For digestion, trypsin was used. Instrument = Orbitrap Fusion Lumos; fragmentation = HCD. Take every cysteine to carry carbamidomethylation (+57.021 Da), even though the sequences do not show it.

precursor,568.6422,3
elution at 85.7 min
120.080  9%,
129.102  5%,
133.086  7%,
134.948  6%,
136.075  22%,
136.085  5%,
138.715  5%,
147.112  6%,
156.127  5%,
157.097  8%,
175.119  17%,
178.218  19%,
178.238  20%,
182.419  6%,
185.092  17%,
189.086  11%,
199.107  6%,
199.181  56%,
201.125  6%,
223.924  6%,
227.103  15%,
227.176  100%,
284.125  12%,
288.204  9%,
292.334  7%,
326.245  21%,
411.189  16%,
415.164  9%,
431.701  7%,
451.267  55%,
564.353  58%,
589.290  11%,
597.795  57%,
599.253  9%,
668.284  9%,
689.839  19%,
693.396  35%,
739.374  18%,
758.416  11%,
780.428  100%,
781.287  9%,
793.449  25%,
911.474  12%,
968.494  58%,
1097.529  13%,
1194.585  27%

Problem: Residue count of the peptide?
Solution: Its length is 15 residues.

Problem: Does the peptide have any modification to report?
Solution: The answer is no.

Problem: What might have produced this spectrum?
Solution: LLVPSPEGMSEIYLR
Certainty: secure
Also possible: n/a

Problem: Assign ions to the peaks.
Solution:
imm(Y): 136.08
internal PS-CO: 157.10
y1: 175.12
internal PS: 185.09
internal PE-CO: 199.11
a2: 199.18
internal PE: 227.10
b2: 227.18
internal PEG: 284.13
y2: 288.20
b3: 326.25
internal PSPE: 411.19
internal PEGM: 415.16
y3: 451.27
y4: 564.35
y10(2+): 597.80
internal PSPEGM: 599.25
y12(2+): 689.84
y5: 693.40
y13(2+): 739.37
y6: 780.43
b8: 793.45
y7: 911.47
y8: 968.49
y9: 1097.53
y10: 1194.59

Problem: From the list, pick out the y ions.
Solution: y1, y2, y3, y4, y5, y6, y7, y8, y9, y10, y12 and y13.

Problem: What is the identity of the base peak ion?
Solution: It is y6 at m/z 780.428: the last 6 residues (SEIYLR), charge 1+.

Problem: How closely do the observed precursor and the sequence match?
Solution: m/z (calc) = 568.6394; error = +4.9 ppm.